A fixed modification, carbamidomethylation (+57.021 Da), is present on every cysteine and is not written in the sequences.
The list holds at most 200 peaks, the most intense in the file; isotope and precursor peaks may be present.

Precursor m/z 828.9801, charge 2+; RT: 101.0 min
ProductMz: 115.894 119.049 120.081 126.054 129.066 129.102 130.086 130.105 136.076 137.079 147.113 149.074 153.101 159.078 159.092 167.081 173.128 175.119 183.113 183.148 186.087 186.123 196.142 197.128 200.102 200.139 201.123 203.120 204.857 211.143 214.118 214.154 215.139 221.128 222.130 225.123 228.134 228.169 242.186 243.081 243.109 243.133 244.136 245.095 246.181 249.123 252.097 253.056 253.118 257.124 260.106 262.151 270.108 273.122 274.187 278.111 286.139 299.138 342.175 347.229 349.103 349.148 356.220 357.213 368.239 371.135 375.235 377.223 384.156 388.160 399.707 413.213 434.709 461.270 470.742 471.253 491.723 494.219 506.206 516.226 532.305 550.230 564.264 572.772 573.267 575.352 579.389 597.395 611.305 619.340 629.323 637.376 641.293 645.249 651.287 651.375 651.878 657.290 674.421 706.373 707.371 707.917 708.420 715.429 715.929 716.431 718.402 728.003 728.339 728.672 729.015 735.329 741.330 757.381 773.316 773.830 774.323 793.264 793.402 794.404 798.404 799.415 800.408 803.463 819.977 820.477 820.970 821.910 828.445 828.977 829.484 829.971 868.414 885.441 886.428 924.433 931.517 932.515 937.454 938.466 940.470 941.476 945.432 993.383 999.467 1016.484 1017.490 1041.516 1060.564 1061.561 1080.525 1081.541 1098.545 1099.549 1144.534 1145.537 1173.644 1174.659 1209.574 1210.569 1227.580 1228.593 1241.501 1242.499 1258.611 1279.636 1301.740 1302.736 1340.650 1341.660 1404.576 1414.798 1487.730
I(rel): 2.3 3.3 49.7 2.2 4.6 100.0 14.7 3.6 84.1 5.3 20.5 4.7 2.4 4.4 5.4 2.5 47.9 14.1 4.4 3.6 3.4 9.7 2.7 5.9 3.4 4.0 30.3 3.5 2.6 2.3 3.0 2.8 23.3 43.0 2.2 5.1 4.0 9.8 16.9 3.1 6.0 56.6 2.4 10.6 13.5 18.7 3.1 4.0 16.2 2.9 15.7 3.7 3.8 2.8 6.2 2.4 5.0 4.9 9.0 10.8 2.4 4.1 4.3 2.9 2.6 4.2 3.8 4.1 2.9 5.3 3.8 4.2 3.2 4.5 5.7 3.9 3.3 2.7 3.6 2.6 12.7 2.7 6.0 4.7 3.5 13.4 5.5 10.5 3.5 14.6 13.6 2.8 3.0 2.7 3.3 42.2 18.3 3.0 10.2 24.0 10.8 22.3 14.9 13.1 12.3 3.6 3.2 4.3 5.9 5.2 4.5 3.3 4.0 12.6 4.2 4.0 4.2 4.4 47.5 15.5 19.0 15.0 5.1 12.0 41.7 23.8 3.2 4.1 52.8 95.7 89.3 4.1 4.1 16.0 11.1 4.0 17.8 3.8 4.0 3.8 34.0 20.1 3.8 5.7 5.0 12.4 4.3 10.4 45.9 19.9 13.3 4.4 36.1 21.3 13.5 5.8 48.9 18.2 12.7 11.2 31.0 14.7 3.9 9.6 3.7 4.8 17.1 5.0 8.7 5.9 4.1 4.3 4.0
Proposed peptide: ELIKLEQEVSLLSR - secure
Formula: C73H129N19O24
Calculated mass: 1655.9458 Da
Explained intensity: 32%
Bonds covered: 11 of 13
Ion assignments: y1+ (175.12), a2+ (215.14), b2-H2O+ (225.12), b2+ (243.13), b2+ 13C (244.14), y2+ (262.15), b3+ (356.22), y3+ (375.24), y5+ (575.35), b5-H2O+ (579.39), b5+ (597.40), y11++ (651.38), y11++ 13C (651.88), y6+ (674.42), y12++ (707.92), y12++ 13C (708.42), y7+ (803.46), parent-H2O++ (819.98), parent-H2O++ 13C (820.48), parent++ (828.98), parent++ 13C (829.48), y8+ (931.52), y8+ 13C (932.52), y9+ (1060.56), y9+ 13C (1061.56), y10+ (1173.64), y11+ (1301.74), y11+ 13C (1302.74)

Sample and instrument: The sample was obtained from Nematostella vectensis. The sample was digested using trypsin. Peptides were fragmented with HCD and the spectra were recorded on Q Exactive.